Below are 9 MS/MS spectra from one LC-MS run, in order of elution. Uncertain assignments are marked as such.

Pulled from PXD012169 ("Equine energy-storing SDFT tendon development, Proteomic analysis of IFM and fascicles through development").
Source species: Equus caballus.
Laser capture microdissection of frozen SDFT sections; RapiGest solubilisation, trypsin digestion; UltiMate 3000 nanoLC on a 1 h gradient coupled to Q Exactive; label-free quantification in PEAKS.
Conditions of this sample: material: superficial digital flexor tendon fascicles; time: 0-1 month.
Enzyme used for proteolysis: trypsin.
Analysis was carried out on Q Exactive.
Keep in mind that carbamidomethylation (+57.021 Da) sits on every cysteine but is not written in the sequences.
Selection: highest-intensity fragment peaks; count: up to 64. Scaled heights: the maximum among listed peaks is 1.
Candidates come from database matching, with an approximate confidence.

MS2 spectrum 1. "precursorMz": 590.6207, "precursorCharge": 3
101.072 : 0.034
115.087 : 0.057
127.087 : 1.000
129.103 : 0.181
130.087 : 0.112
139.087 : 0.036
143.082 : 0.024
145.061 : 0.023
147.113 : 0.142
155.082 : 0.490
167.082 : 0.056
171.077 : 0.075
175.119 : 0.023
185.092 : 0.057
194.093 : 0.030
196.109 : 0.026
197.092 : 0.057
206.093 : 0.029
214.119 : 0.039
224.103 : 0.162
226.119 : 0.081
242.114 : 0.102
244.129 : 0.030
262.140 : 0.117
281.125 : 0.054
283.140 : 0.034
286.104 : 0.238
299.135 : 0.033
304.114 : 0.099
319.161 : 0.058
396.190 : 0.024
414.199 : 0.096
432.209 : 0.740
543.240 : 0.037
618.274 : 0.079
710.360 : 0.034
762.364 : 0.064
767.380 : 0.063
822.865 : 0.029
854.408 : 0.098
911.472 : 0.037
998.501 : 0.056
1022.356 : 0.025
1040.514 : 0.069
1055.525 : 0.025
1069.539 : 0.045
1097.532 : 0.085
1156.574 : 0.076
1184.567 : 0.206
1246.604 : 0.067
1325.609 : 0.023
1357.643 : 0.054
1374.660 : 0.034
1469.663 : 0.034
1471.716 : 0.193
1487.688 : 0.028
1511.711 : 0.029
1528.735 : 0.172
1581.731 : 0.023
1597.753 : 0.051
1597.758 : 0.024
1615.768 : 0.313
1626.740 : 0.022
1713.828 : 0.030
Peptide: no confident match

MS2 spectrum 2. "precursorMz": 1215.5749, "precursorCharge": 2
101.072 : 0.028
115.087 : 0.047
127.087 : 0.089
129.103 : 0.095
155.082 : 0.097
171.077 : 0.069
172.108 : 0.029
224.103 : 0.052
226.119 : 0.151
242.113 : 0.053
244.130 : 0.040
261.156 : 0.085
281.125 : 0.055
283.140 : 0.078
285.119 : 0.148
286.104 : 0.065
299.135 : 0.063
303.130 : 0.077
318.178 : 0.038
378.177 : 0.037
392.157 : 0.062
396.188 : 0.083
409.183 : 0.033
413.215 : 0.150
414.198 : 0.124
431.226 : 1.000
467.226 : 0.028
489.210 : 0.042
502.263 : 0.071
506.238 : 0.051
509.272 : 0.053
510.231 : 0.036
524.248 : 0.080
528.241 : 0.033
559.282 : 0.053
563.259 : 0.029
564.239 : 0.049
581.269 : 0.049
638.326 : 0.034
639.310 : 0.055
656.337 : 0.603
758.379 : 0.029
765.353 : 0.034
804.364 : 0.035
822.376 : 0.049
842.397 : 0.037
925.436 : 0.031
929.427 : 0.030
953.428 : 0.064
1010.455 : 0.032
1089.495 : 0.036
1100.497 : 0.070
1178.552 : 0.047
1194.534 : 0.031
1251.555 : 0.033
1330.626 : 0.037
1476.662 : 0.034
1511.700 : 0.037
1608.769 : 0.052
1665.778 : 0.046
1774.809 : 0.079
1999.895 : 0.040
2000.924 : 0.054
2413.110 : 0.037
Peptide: GPSGPQGPSGPP(+15.99)GP(+15.99)KGNSGEPGAP(+15.99)GNK
Posterior probability: 70%
Alternative assignments: none
Ion assignments:
m/z 261.156: y2 +NK
m/z 318.178: y3 +G
m/z 431.226: y4 +P(+15.99)
m/z 502.263: y5 +A
m/z 559.282: y6 +G
m/z 656.337: y7 +P
m/z 842.397: y9 +GE
m/z 929.427: y10 +S
m/z 1100.497: y12 +GN
m/z 1511.700: y16
m/z 1608.769: y17 +P
m/z 1665.778: y18 +G
m/z 925.436: y20^2 +PS
m/z 155.082: b2 +GP
m/z 242.113: b3 +S
m/z 299.135: b4 +G
m/z 396.188: b5 +P
m/z 524.248: b6 +Q
m/z 581.269: b7 +G
m/z 765.353: b9 +PS
m/z 822.376: b10 +G
m/z 1089.495: b13 +PP(+15.99)G
m/z 1330.626: b15 +P(+15.99)K
m/z 1774.809: b20
m/z 1999.895: b23 +PGA
m/z 129.103: y1-18
m/z 244.130: y2-17
m/z 413.215: y4-18
m/z 414.198: y4-17
m/z 639.310: y7-17
m/z 1178.552: y26-17^2
m/z 224.103: b3-18
m/z 281.125: b4-18
m/z 378.177: b5-18
m/z 506.238: b6-18
m/z 563.259: b7-18
m/z 564.239: b7-17
m/z 804.364: b10-18
m/z 127.087: a2
m/z 171.077: P(+15.99)G internal
m/z 226.119: PQ internal
m/z 283.140: GPQ internal
m/z 285.119: P(+15.99)GN internal
m/z 467.226: PSGPQ internal
m/z 509.272: PP(+15.99)GP(+15.99)K internal
m/z 510.231: PGAP(+15.99)GN internal
m/z 101.072: imm(Q)
m/z 2000.924: b23 M+1

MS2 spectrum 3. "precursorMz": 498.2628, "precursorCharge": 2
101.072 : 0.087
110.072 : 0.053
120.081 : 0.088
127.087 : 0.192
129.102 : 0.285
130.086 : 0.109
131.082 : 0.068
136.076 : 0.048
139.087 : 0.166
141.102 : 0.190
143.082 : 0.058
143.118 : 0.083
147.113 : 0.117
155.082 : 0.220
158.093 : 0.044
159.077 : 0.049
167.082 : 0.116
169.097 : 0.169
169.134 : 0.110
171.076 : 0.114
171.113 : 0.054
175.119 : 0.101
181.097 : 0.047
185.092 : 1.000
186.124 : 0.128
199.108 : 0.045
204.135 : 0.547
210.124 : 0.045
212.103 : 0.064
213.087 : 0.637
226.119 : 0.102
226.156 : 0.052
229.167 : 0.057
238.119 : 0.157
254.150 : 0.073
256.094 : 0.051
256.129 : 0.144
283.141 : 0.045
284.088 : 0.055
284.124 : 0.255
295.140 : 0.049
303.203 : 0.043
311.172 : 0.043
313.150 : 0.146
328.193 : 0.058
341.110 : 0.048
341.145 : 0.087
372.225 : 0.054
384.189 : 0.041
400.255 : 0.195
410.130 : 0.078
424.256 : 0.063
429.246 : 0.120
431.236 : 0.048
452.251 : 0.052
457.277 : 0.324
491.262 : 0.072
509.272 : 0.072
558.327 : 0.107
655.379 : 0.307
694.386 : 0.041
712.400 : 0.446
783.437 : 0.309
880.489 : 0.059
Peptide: GP(+15.99)P(+15.99)GIP(+15.99)GAPGK
Posterior probability: 70%
Alternative assignments: none
Ion assignments:
m/z 147.113: y1 +K
m/z 204.135: y2 +G
m/z 372.225: y4 +AP
m/z 429.246: y5 +G
m/z 655.379: y7 +IP(+15.99)
m/z 328.193: y7^2
m/z 712.400: y8 +G
m/z 171.076: b2 +GP(+15.99)
m/z 284.124: b3 +P(+15.99)
m/z 341.145: b4 +G
m/z 129.102: y1-18
m/z 130.086: y1-17
m/z 186.124: y2-18
m/z 143.082: a2
m/z 256.129: a3
m/z 313.150: a4
m/z 226.119: GAP internal
m/z 283.141: GAPG internal

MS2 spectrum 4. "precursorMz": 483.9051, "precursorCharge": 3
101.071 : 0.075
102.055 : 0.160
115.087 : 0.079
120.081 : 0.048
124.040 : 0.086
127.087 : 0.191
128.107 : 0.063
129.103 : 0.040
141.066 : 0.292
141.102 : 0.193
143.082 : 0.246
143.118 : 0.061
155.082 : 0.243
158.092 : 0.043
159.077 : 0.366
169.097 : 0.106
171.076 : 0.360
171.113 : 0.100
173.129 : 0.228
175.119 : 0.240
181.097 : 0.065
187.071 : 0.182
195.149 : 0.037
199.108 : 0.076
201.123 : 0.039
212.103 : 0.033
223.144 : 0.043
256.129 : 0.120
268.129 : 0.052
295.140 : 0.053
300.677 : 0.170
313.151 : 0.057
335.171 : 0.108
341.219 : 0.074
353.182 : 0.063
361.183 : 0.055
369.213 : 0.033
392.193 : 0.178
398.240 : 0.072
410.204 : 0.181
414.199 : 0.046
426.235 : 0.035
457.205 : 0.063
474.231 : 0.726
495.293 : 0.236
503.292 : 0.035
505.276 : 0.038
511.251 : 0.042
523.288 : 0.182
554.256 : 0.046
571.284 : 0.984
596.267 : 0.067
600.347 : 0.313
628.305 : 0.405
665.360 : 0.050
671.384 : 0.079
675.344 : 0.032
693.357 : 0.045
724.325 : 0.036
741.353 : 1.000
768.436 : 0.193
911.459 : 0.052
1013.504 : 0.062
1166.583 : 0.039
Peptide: GEPGPTGLP(+15.99)GPP(+15.99)GER
Posterior probability: 90%
Alternative assignments: none
Mods: oxidation on P9 and oxidation on P12
Theoretical neutral mass: 1448.6896 Da
Precursor error: +2.7 ppm
Backbone bonds with an ion: 10 of 14
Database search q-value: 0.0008
Protein's organism: Equus caballus
Ion assignments:
m/z 175.119: y1 +R
m/z 361.183: y3 +GE
m/z 181.097: y3^2
m/z 474.231: y4 +P(+15.99)
m/z 571.284: y5 +P
m/z 628.305: y6 +G
m/z 741.353: y7 +P(+15.99)
m/z 911.459: y9 +GL
m/z 1166.583: y12 +GPT
m/z 187.071: b2 +GE
m/z 596.267: b7
m/z 158.092: y1-17
m/z 457.205: y4-17
m/z 554.256: y5-17
m/z 724.325: y7-17
m/z 159.077: a2
m/z 256.129: a3
m/z 127.087: PG-28 internal
m/z 143.082: P(+15.99)G-28 internal
m/z 143.118: GL-28 internal
m/z 155.082: PG internal
m/z 171.076: P(+15.99)G internal
m/z 171.113: GL internal
m/z 199.108: PT internal
m/z 268.129: P(+15.99)GP internal
m/z 313.151: GPTG internal
m/z 353.182: PGPT internal
m/z 369.213: PTGL internal
m/z 410.204: PGPTG internal
m/z 523.288: PGPTGL internal
m/z 102.055: imm(E)

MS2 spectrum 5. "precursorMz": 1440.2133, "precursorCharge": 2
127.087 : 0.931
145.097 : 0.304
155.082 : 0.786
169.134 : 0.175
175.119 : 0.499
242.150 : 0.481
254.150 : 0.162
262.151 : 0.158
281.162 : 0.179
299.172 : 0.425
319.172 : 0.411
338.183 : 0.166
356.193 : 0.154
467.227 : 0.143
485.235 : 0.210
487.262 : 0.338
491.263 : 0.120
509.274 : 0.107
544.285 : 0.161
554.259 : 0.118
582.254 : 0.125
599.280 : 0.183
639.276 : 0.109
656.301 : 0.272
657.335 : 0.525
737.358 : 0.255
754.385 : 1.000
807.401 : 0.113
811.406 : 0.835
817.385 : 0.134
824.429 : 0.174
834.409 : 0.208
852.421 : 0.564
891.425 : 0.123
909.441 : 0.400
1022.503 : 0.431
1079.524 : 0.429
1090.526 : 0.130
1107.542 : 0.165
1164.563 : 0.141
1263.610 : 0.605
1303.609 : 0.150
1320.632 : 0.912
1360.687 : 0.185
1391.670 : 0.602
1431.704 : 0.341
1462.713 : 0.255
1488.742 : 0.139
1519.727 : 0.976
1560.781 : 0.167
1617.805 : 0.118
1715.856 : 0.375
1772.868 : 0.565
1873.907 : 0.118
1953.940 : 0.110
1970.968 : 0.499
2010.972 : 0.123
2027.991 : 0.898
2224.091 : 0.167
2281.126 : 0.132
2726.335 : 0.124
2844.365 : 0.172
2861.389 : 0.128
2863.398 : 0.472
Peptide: unassigned

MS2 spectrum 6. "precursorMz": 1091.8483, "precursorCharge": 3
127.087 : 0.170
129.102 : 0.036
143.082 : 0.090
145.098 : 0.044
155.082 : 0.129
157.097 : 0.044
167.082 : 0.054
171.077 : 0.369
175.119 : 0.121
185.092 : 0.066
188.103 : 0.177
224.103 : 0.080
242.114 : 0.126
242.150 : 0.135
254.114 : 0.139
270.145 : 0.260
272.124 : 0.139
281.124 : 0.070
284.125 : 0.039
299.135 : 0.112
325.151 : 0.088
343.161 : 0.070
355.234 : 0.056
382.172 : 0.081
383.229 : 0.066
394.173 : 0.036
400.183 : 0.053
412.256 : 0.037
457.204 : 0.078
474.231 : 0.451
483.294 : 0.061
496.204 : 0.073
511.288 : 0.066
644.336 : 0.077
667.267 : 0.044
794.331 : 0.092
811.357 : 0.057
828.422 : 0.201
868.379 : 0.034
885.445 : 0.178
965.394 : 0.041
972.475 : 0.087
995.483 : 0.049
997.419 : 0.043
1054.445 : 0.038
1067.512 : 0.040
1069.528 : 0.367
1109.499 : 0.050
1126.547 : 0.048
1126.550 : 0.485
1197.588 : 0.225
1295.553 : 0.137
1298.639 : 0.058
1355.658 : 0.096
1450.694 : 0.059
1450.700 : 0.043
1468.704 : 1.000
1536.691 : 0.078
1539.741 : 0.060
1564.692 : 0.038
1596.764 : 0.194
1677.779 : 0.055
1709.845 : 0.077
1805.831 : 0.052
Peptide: GPSGP(+15.99)P(+15.99)GP(+15.99)DGNKGEP(+15.99)GVLGAP(+15.99)GTAGPSGPSGLP(+15.99)GER
Posterior probability: 40%
Alternative assignments: none
Ion assignments:
m/z 175.119: y1 +R
m/z 474.231: y4 +P(+15.99)GE
m/z 644.336: y6 +GL
m/z 828.422: y8 +PS
m/z 885.445: y9 +G
m/z 972.475: y10 +S
m/z 1069.528: y11 +P
m/z 1126.550: y12 +G
m/z 1197.588: y13 +A
m/z 1298.639: y14 +T
m/z 1355.658: y15 +G
m/z 1468.704: y16 +P(+15.99)
m/z 1539.741: y17 +A
m/z 1596.764: y18 +G
m/z 1709.845: y19 +L
m/z 155.082: b2 +GP
m/z 242.114: b3 +S
m/z 299.135: b4 +G
m/z 1295.553: b14
m/z 1564.692: b17 +P(+15.99)GV
m/z 1677.779: b18 +L
m/z 1805.831: b20 +GA
m/z 457.204: y4-17
m/z 1450.694: y16-18
m/z 224.103: b3-18
m/z 281.124: b4-18
m/z 394.173: b5-18
m/z 127.087: a2
m/z 1536.691: a17
m/z 129.102: GV-28 internal
m/z 143.082: GP(+15.99)-28 internal
m/z 157.097: GV internal
m/z 167.082: PS-18 internal
m/z 171.077: GP(+15.99) internal
m/z 185.092: PS internal
m/z 242.150: LGA internal
m/z 254.114: P(+15.99)GT-18 internal
m/z 270.145: P(+15.99)GV internal
m/z 272.124: P(+15.99)GT internal
m/z 284.125: GP(+15.99)P(+15.99) internal
m/z 343.161: AP(+15.99)GT internal
m/z 383.229: P(+15.99)GVL internal
m/z 400.183: P(+15.99)GTAG internal
m/z 511.288: P(+15.99)GVLGA internal

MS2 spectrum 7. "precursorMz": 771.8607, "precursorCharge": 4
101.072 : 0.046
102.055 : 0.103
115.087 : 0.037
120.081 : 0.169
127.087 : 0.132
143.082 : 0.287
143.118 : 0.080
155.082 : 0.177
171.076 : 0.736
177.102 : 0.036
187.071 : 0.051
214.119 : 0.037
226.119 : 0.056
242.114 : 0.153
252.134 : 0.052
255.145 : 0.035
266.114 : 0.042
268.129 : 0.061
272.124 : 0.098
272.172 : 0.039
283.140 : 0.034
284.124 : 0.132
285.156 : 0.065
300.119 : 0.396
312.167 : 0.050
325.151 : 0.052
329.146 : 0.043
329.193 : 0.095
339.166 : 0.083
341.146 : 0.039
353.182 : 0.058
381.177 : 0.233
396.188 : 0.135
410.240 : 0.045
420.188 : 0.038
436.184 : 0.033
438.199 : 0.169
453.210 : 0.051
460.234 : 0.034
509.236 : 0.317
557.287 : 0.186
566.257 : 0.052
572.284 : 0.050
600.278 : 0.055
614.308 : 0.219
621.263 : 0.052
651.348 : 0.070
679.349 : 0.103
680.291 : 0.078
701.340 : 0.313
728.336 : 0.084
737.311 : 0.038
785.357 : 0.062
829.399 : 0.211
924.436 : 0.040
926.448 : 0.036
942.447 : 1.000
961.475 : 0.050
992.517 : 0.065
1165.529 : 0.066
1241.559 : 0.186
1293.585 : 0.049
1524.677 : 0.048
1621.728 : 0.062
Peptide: GLP(+15.99)GPP(+15.99)GAP(+15.99)GPQGFQGPPGEP(+15.99)GEP(+15.99)GASGPMGPR
Posterior probability: 25%
Alternative assignments: none
Ion assignments:
m/z 272.172: y2 +PR
m/z 329.193: y3 +G
m/z 460.234: y4 +M
m/z 557.287: y5 +P
m/z 614.308: y6 +G
m/z 701.340: y7 +S
m/z 829.399: y9 +GA
m/z 942.447: y10 +P(+15.99)
m/z 1241.559: y13 +P(+15.99)GE
m/z 1524.677: y16 +PGE
m/z 1621.728: y17 +P
m/z 255.145: y2-17
m/z 312.167: y3-17
m/z 924.436: y10-18
m/z 143.118: a2
m/z 242.114: P(+15.99)GA internal
m/z 252.134: GPP internal
m/z 266.114: PGE-18 internal
m/z 268.129: P(+15.99)GP internal
m/z 283.140: GPQ internal
m/z 284.124: PGE internal
m/z 300.119: GEP(+15.99) internal
m/z 325.151: GPP(+15.99)G internal
m/z 329.146: P(+15.99)GAS internal
m/z 339.166: PP(+15.99)GA internal
m/z 381.177: P(+15.99)GPP(+15.99) internal
m/z 396.188: P(+15.99)GPQ internal
m/z 438.199: P(+15.99)GPP(+15.99)G internal
m/z 453.210: P(+15.99)GPQG internal
m/z 509.236: P(+15.99)GPP(+15.99)GA internal
m/z 600.278: P(+15.99)GPQGF internal
m/z 101.072: imm(Q)
m/z 102.055: imm(E)
m/z 120.081: imm(F)

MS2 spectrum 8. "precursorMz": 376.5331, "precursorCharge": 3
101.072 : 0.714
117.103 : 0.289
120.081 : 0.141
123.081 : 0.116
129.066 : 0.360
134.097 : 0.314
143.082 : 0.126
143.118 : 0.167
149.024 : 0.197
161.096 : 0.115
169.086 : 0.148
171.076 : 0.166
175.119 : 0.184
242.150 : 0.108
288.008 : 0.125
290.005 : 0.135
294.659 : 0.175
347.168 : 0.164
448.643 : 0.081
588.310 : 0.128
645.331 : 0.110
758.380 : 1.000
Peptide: GAAGLP(+15.99)GP(+15.99)KGDR
Posterior probability: 75%
Alternative assignments: none
Ion assignments:
m/z 175.119: y1 +R
m/z 347.168: y3 +GD
m/z 588.310: y5 +P(+15.99)K
m/z 294.659: y5^2
m/z 645.331: y6 +G
m/z 758.380: y7 +P(+15.99)
m/z 129.066: b2 +GA
m/z 101.072: a2
m/z 143.082: AA internal
m/z 171.076: P(+15.99)G internal
m/z 242.150: P(+15.99)K internal

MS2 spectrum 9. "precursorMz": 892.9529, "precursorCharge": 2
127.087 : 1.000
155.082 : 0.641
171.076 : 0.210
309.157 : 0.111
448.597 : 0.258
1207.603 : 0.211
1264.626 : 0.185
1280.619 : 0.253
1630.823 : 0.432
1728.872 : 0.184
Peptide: GPP(+15.99)GPVGPP(+15.99)GLAGPPGESGR
Posterior probability: 10%
Alternative assignments: GPP(+15.99)GPVGPPGLAGPP(+15.99)GESGR (10%); GPPGP(+15.99)VGPP(+15.99)GLAGPPGESGR (5%); GPPGP(+15.99)VGPPGLAGPP(+15.99)GESGR (5%)
The site of the modification is ambiguous.
Ion assignments (first sequence):
m/z 1207.603: y13
m/z 1264.626: y14 +G
m/z 1630.823: y18
m/z 155.082: b2 +GP
m/z 127.087: a2
m/z 171.076: P(+15.99)G internal
m/z 309.157: GPPG internal